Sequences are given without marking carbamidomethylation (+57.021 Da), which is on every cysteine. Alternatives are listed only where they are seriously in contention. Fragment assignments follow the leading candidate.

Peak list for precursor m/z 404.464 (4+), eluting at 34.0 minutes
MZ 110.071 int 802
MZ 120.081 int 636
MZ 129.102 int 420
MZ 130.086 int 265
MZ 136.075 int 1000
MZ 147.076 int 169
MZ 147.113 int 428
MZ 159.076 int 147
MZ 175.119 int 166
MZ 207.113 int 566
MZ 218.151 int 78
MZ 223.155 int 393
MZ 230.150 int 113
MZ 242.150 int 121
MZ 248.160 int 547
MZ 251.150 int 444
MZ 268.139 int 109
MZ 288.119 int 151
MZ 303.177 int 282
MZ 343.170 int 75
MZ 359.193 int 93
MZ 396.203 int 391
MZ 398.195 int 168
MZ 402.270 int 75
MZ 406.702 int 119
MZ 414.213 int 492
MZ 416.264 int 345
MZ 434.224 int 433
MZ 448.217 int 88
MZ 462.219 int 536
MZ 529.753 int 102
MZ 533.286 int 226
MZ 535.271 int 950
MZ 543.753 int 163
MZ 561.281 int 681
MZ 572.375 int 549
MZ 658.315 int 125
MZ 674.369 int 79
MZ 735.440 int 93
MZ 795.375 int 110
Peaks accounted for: y1 (175.12); y2 (303.18); y3 (416.26); b3 (343.17); b6 (658.32); b7 (795.38); b7^2+ (398.20); b8^2+ (462.22); b9^2+ (543.75); Imm-H (110.07); Imm-Y (136.08)
Best match: RDADSIHQYLLQR
Confidence in the match: 99%
Other candidates: none
Mods: none | Molecular formula: C69H111N23O22 | Monoisotopic mass: 1613.8274 Da | Matched intensity: 30% | Protein: Puromycin-sensitive aminopeptidase (Npepps, Q11011) | Location: 901-913 | Species: Mus musculus | Precursor neutral mass: 1613.827 Da | Order not fixed by the main ion series: R1-A3, D4-I6
Looks chimeric with: HIYFITGETK [z=3] - y1 (147.11); y2 (248.16); b2 (251.15); b3 (414.21); y4 (434.22); y5 (535.27); b4 (561.28); b5 (674.37)

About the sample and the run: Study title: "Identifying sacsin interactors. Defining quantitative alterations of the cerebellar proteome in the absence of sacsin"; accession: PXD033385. The study's record names Homo sapiens and Mus musculus. Protein digestion was performed with trypsin. Tandem mass spectra were obtained by HCD.